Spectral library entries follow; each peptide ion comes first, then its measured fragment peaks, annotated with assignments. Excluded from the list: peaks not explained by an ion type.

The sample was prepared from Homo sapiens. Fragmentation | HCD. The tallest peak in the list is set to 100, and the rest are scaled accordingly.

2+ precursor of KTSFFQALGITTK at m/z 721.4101
101.108 7 a1
120.081 30 immonium F
129.103 100 y1-H2O
130.087 10 y1-NH3
147.113 23 y1
185.128 6 internal AL
212.140 8 b2-H2O
230.150 16 b2
248.161 21 y2
276.135 7 internal FQ
349.209 24 y3
519.317 18 y5
632.400 10 y6
703.437 14 y7
712.408 14 precursor-H2O²⁺
712.902 19 precursor-NH3²⁺
831.500 8 y8
978.569 16 y9
980.525 8 b9
1093.605 7 b10
1125.639 9 y10
1212.667 21 y11
1313.718 18 y12
ID confidence: 0.99

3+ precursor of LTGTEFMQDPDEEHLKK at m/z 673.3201
129.102 26 y1-H2O
141.066 13 internal TG-H2O
147.113 17 y1
159.077 12 internal TG
187.144 60 a2
213.087 12 internal DP
215.139 34 b2
231.098 12 internal TE
244.093 18 internal QD
270.109 33 internal GTE-H2O
275.208 19 y2
277.119 12 internal EF
288.119 15 internal GTE
375.133 14 internal MQD
498.262 26 y8²⁺
525.351 18 y4
608.231 18 internal PDEEH
721.315 25 internal PDEEHL
783.436 18 y6
995.516 100 y8
1110.543 40 y9
1221.577 19 y10-NH3
1238.606 15 y10
1369.643 22 y11
ID confidence: 0.99

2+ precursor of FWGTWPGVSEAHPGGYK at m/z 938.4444
120.081 9 immonium F
129.102 8 y1-H2O
147.113 7 y1
159.092 30 immonium W
244.108 17 internal WG
306.160 35 a2
316.145 6 b2-H2O
327.145 21 internal WGT-H2O
334.155 46 b2
345.156 19 internal WGT
391.177 18 b3
424.219 11 y4
464.230 7 a4
474.213 21 b4-H2O
492.223 15 b4
521.272 69 y5
541.261 11 internal PGVSEA
599.797 17 y12²⁺
658.331 16 y6
660.291 11 b5-H2O
729.368 13 y7
945.444 18 y9
1101.533 13 y11
1180.575 7 y12-H2O
1198.585 100 y12
1384.659 9 y13
1542.734 11 y15
ID confidence: 0.99